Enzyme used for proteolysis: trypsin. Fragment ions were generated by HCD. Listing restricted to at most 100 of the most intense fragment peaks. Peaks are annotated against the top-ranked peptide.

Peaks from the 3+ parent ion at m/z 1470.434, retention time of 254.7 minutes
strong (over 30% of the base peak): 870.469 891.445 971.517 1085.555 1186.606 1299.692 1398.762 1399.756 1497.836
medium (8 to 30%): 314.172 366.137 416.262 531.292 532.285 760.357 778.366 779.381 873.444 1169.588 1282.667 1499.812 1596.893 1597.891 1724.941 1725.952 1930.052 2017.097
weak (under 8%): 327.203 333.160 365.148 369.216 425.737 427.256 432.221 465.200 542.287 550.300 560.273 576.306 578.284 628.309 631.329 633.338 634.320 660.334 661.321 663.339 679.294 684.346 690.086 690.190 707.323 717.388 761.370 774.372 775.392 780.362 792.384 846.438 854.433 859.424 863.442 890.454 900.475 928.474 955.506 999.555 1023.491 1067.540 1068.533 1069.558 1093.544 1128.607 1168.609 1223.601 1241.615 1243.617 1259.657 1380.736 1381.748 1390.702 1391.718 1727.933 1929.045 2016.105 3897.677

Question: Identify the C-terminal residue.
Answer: The residue is arginine (R).

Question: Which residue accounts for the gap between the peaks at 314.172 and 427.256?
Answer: Peak-to-peak difference 113.084; matches leucine or isoleucine (L/I), residue mass 113.084.

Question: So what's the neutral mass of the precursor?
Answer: Take the m/z, subtract 1.00728, multiply what remains by 3, and you get 4408.280 Da.

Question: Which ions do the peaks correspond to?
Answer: 416.262 -> y_3 +QLR | 531.292 -> y_4 +D | 660.334 -> y_5 +E | 870.469 -> y_7 +PL | 971.517 -> y_8 +T | 1085.555 -> y_9 +N | 1186.606 -> y_10 +T | 1299.692 -> y_11 +L | 1398.762 -> y_12 +V | 1497.836 -> y_13 +V | 1596.893 -> y_14 +V | 1724.941 -> y_15 +Q | 1929.045 -> y_17 +GF | 2016.105 -> y_18 +S | 314.172 -> b_3 +LAE | 427.256 -> b_4 +L | 542.287 -> b_5 +N[Deamidated] | 792.384 -> b_7 +SY | 891.445 -> b_8 +V | 1259.657 -> b_12 | 1067.540 -> y_9-H2O | 1068.533 -> y_9-NH3 | 1168.609 -> y_10-H2O | 1169.588 -> y_10-NH3 | 1282.667 -> y_11-NH3 | 1380.736 -> y_12-H2O | 1381.748 -> y_12-NH3 | 774.372 -> b_7-H2O | 873.444 -> b_8-H2O | 1069.558 -> b_10-H2O | 327.203 -> internal QVV | 369.216 -> internal PVTA | 465.200 -> internal N[Deamidated]SYV | 1399.756 -> y_12 isotope | 1597.891 -> y_14 isotope | 1725.952 -> y_15 isotope

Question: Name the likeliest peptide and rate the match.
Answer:
1. LAELN[Deamidated]SYVPVTAYTGPLVEDFLSGFQVVVLTNTPLEDQLR [99%]

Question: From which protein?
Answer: Ubiquitin-like modifier-activating enzyme 1 (UBA1, P22314), residues 135 to 174.

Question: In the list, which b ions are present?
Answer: b3, b4, b5, b7, b8 and b12.

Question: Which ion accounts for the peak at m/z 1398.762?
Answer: At m/z 1398.762 the ion is y_12, which denotes the last 12 residues (VLTNTPLEDQLR), charge 1+.